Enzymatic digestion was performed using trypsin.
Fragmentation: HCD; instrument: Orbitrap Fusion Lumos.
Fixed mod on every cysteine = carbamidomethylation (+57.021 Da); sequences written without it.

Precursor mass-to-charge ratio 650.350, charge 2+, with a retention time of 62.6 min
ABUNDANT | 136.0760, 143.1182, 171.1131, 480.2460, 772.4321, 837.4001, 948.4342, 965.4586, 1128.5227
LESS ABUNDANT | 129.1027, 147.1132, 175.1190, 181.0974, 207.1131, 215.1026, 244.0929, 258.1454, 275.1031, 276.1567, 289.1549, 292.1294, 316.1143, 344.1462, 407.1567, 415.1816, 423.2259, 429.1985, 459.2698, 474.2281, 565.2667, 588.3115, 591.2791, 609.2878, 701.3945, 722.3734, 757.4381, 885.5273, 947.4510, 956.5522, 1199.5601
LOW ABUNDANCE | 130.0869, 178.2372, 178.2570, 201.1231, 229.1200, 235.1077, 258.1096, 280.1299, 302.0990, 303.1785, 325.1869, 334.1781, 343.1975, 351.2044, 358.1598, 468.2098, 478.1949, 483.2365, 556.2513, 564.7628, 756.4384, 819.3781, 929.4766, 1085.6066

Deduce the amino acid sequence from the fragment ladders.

Precursor m/z 650.350 at 2+ works out to 1298.685 Da neutral mass.

y series from the C-terminal end, starting value H2O + H+ (19.018):
y1 175.1190: +156.1012 = R
y ion 459.2698: +284.1508 = a gap, perhaps Q + R
y ion 588.3115: +129.0417 = E
y ion 701.3945: +113.0830 = L/I
y ion 772.4321: +71.0376 = A
y ion 885.5273: +113.0952 = L/I
y ion 956.5522: +71.0249 = A
y ion 1085.6066: +129.0544 = E
Going from the last y ion to the whole peptide (MH+): 214.09 = a gap, perhaps D + V

b-ion series, N-terminus onward, starting at 1.007 (a proton):
b2 215.1026: +214.0953 = a gap, perhaps D + V
b3 344.1462: +129.0436 = E
b4 415.1816: +71.0354 = A

These steps get as far as [gap 214.0953]EALALE[gap 284.1508]R, leaving the gaps open. L = Leu or Ile.

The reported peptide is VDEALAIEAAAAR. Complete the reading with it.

214.0953 Da is VD, whose residues add up to 214.095.
284.1508 Da is AAAA, whose residues add up to 284.148.
The whole peptide comes to 1298.683 Da, against 1298.685 measured.

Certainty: confident
Annotated peaks:
y8: 772.43
y9: 885.53
y7: 701.39
y6: 588.31
b4: 415.18
y10: 956.55
b2: 215.10
y5: 459.27
b3: 344.15
y1: 175.12
y11: 1085.61
y7²⁺: 351.20